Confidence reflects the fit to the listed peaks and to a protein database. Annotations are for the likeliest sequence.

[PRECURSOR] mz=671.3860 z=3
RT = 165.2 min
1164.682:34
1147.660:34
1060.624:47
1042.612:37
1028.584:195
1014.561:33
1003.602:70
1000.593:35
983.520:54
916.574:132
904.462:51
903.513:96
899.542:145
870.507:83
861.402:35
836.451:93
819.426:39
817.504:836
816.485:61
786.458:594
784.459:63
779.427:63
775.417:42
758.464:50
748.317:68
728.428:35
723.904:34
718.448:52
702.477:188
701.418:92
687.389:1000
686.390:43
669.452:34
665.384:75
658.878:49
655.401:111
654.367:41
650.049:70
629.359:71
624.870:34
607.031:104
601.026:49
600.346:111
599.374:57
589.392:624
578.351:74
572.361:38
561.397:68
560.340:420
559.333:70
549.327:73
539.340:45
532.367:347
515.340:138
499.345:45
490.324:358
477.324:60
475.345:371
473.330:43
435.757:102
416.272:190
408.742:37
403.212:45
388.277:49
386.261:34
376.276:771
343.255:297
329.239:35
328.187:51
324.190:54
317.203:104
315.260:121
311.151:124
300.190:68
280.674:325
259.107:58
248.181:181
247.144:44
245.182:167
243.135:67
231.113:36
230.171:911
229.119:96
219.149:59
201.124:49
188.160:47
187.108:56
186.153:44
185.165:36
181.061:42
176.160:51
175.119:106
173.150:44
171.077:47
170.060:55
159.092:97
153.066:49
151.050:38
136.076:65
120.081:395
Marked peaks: 376.276 = y1 +K(tmt); 475.345 = y2 +V; 532.367 = y3 +G; 718.448 = y4 +W; 343.255 = b1 +(tmt)-L; 490.324 = b2 +F; 589.392 = b3 +V; 702.477 = b4 +I; 817.504 = b5 +D; 916.574 = b6 +V; 1003.602 = b7 +S; 1060.624 = b8 +G; 1147.660 = b9 +S; 515.340 = y3-NH3; 701.418 = y4-NH3; 1042.612 = b8-H2O; 315.260 = a1; 561.397 = a3; 650.049 = parent-CH4SO³⁺; 665.384 = parent-H2O³⁺; 328.187 = internal VID; 120.081 = imm(F); 159.092 = imm(W); 230.171 = tag ion
Interpretation: (tmt)-LFVIDVSGSM(ox)WGVK(tmt) (90%)
PTMs: a TMT 6/10/11-plex tag on the N-terminus, oxidation on M10 and a TMT 6/10/11-plex tag on K14
Elemental formula: C88[13C]8H152N18[15N]2O24S
Matched intensity: 47%
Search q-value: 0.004
Organism: Homo sapiens
Measured neutral mass: 2011.136 Da
Residues the ladder does not order: none

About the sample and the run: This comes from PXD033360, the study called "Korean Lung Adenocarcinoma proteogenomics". In terms of species, the sample is from Homo sapiens. Proteins were digested with trypsin. MS instrument: Q Exactive | fragmentation: HCD.